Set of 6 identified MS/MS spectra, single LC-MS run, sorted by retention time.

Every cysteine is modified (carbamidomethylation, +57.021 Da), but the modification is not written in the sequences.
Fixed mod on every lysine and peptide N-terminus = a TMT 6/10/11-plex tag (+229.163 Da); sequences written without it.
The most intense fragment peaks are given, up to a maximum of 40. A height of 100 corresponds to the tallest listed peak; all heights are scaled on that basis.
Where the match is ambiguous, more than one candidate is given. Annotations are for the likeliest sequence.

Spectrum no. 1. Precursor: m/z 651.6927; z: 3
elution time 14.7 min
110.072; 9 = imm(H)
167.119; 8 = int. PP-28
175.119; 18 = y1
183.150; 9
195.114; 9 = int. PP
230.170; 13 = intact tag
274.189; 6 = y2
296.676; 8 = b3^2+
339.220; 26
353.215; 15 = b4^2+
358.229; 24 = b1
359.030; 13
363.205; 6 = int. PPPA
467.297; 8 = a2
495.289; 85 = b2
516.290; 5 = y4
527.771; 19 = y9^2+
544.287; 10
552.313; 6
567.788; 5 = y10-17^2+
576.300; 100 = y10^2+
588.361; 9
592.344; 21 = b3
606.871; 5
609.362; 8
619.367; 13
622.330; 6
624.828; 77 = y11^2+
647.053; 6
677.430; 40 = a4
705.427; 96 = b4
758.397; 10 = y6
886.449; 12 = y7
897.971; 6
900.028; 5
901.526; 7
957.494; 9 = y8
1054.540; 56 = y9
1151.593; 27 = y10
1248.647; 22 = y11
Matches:
- QHPLPPPAQNQNQVR (99%)
Theoretical neutral mass: 1952.0543 Da
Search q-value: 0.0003
Protein: Zyxin (Zyx, D4A7U1)
Protein's organism: Rattus norvegicus
Neutral mass: 1952.056 Da

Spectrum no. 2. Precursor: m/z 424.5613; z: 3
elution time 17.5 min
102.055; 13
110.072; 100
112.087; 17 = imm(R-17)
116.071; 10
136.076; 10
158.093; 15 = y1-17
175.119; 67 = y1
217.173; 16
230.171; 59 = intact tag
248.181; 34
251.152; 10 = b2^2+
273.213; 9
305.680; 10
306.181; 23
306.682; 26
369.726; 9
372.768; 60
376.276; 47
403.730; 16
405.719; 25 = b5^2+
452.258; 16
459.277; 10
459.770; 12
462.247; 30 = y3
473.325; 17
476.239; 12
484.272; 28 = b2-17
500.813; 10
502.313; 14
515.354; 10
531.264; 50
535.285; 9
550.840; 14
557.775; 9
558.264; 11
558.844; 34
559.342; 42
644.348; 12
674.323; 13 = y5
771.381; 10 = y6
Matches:
- DRPPDTWR (99%)
Theoretical neutral mass: 1270.6621 Da
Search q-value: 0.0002
Neutral mass: 1270.662 Da

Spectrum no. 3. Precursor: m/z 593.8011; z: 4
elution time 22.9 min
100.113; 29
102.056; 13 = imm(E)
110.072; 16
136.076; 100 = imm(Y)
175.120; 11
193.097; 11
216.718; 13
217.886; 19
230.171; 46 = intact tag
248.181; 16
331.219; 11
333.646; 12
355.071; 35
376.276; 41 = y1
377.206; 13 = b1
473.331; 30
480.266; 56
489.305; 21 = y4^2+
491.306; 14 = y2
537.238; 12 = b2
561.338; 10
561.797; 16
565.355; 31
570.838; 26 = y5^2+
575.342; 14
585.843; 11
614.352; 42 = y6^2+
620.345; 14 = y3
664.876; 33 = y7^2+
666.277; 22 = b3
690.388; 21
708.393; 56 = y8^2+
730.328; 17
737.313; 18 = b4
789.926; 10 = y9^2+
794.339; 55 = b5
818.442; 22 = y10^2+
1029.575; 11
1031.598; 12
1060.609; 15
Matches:
- M(ox)CEAGYSTSYKEDK (99%)
Theoretical neutral mass: 2371.1644 Da
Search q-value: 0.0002
Protein: Cathepsin B (Ctsb, P00787)
Protein's organism: Rattus norvegicus
Neutral mass: 2371.175 Da

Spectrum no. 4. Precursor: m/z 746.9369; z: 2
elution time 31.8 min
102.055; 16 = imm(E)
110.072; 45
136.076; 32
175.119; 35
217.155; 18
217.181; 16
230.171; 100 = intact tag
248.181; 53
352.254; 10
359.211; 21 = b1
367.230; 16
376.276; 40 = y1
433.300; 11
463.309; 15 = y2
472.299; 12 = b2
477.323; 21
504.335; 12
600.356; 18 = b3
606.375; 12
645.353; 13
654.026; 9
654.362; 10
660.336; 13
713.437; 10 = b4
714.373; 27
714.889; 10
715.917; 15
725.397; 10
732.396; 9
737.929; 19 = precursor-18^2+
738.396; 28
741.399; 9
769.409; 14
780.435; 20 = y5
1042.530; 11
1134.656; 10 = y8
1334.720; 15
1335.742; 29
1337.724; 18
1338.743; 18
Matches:
- ELQLSTESK (99%)
Theoretical neutral mass: 1491.8550 Da
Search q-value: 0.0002
Protein: Progesterone immunomodulatory binding factor 1 (Pibf1, D3ZU21)
Protein's organism: Rattus norvegicus
Neutral mass: 1491.859 Da

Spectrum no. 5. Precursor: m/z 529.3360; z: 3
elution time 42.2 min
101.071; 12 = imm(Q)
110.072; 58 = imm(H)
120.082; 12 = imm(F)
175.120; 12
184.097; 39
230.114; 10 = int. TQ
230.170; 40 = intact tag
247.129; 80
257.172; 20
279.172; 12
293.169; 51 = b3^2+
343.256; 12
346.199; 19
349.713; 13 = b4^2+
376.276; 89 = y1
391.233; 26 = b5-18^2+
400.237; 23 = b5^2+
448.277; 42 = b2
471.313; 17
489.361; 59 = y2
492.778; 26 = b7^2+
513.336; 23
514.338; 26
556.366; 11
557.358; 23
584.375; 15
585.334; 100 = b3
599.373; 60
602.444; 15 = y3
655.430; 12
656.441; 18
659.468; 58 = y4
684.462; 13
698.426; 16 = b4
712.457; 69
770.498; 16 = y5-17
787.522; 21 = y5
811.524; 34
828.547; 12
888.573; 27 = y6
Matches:
- AFHITQGLLK (99%)
Theoretical neutral mass: 1584.9757 Da
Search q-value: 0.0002
Protein: Phosphoribosylformylglycinamidine synthase (Pfas, D4AB17)
Protein's organism: Rattus norvegicus
Neutral mass: 1584.986 Da

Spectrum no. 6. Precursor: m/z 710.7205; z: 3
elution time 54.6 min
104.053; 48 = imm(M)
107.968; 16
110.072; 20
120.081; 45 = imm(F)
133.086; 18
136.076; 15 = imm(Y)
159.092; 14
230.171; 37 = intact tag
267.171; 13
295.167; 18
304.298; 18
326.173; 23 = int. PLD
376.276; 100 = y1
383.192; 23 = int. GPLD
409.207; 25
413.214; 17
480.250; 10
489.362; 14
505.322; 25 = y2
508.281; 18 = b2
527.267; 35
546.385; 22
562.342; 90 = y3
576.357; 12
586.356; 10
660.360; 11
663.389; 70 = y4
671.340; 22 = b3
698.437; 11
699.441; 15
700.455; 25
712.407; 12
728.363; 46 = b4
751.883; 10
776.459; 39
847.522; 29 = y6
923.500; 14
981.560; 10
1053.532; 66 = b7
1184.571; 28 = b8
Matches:
- FMYGPLDMVALTGEK (99%)
Theoretical neutral mass: 2129.1307 Da
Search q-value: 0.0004
Protein: Membrane-associated phosphatidylinositol transfer protein 3 (Pitpnm3, M0RDK4)
Protein's organism: Rattus norvegicus
Neutral mass: 2129.140 Da

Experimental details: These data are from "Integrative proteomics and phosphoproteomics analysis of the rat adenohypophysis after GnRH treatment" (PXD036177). The sample under study is from Rattus norvegicus. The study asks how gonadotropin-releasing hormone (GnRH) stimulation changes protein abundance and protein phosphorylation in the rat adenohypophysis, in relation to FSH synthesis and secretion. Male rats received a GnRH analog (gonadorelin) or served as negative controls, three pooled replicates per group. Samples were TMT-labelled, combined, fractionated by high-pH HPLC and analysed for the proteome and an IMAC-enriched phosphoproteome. Recorded for this sample: material: adenohypophysis; multiplexed conditions: negative control and GnRH (gonadorelin) treated. Digest: trypsin. Instrument = Q Exactive HF; fragmentation = HCD.